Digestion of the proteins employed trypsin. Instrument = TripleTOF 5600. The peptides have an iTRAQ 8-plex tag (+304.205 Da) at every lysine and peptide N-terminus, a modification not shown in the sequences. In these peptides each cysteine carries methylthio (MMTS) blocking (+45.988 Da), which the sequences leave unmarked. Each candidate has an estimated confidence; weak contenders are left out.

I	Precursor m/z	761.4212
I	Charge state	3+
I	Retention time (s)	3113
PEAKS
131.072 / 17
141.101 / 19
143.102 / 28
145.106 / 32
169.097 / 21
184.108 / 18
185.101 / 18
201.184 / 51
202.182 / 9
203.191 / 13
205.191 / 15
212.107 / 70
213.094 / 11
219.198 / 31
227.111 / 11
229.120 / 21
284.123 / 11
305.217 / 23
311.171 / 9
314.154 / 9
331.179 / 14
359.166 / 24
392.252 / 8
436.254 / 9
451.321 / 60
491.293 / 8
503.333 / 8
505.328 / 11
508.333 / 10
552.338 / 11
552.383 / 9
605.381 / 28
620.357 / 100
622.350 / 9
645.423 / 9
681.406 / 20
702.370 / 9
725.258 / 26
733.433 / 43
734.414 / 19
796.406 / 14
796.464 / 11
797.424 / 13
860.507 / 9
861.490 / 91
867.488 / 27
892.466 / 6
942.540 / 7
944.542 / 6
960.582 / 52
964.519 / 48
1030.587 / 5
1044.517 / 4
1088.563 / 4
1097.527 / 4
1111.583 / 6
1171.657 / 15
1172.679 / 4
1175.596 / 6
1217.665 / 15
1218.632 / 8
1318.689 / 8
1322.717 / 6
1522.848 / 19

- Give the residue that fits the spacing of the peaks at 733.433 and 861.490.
  The gap comes to 128.057. The residue that fits is glutamine (Q), residue mass 128.059.

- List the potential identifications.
  SLDIQVPNFPADETK
Assignment confidence: 0.99

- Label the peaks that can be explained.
  - y1 +K, 451.321
- y3 +ET, 681.406
- y5 +AD, 867.488
- y6 +P, 964.519
- y7 +F, 1111.583
- b1 +S, 392.252
- b2 +L, 505.328
- b3 +D, 620.357
- b4 +I, 733.433
- b5 +Q, 861.490
- b6 +V, 960.582
- b8 +PN, 1171.657
- y10-H2O++, 702.370
- b6-H2O, 942.540
- PAD internal, 284.123
- VPN internal, 311.171

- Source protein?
  Glutamine--tRNA ligase (QARS1, P47897), residues 587 to 601.

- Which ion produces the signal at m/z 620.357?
  At m/z 620.357 the ion is b3, which denotes the first 3 residues (SLD), charge 1+.